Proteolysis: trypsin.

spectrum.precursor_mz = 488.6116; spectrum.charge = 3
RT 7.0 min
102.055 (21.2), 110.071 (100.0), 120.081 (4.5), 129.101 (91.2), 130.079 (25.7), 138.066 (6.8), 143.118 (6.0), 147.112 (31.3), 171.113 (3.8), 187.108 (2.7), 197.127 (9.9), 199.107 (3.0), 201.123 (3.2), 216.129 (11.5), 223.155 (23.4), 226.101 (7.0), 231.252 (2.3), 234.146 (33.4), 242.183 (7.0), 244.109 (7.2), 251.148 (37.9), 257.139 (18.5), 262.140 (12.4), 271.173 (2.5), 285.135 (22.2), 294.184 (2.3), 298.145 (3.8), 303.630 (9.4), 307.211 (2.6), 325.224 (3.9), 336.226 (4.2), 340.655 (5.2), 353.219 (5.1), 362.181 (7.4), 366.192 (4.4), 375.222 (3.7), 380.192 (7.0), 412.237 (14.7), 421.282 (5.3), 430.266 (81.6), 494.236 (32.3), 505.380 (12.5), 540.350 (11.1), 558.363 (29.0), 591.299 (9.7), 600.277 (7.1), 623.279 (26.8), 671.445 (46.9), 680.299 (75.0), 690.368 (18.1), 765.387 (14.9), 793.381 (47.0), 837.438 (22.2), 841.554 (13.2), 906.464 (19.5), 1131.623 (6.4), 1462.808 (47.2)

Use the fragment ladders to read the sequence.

The precursor ion at m/z 488.6116 carries charge 3+, so its neutral mass is 1462.813 Da.

y ions in order from the C-terminus, measured from water plus a proton (19.018):
y1 147.112: +128.094 = K
y2 234.146: +87.034 = S
y4 430.266: +196.120 = perhaps P + V (order unknown)
y5 558.363: +128.097 = K
y6 671.445: +113.082 = L/I
y8 841.554: +170.109 = perhaps A + V, or G + L/I (order unknown)
Last y ion to whole peptide (MH+): 622.27 = a gap, not read here

Series: b; read from: N-terminus; start: a proton (1.007):
b2 251.148: +250.141 = perhaps H + L/I (order unknown)
b3 380.192: +129.044 = E
b4 494.236: +114.044 = N
b5 623.279: +129.043 = E
b6 680.299: +57.020 = G
b7 793.381: +113.082 = L/I
b8 906.464: +113.083 = L/I
b10 1131.623: +225.159 = perhaps K + P (order unknown)
Whole peptide (MH+, less water) minus the last b ion: 314.19 = perhaps K + W (order unknown)

Between the cleavages of b 1131.623 and y 430.266, by the precursor mass: 97.06 = P
Between the cleavages of b 1131.623 and y 234.146, by the precursor mass: 99.06 = V

Combined: <250.141>ENEGLLKPVSK. These steps give only the mass of each gap. Each L may be isoleucine.

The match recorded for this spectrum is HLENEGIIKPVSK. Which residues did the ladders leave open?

250.141: HL, 250.143 by calculation
Whole peptide: calculated 1462.814 Da, measured 1462.813.

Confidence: 99%
Marked peaks: y1 147.112; y2 234.146; y4 430.266; y5 558.363; y6 671.445; y6²⁺ 336.226; y8 841.554; y8²⁺ 421.282; b2 251.148; b3 380.192; b4 494.236; b5 623.279; b6 680.299; b6²⁺ 340.655; b7 793.381; b8 906.464; b10 1131.623; y1-H2O 129.101; y5-H2O 540.350; y5-NH3²⁺ 271.173; b3-H2O 362.181; b5-NH3²⁺ 303.630; a2 223.155; a7 765.387; GI-CO internal 143.118; GI internal 171.113; VS internal 187.108; PV internal 197.127; KPV internal 325.224; imm(E) 102.055; imm(H) 110.071
Probable co-eluting peptide: HFVSELDK/2 at m/z 487.75, with y2 262.140; b2 285.135; y3 375.222; y5 591.299; b5 600.277; y6 690.368; y7 837.438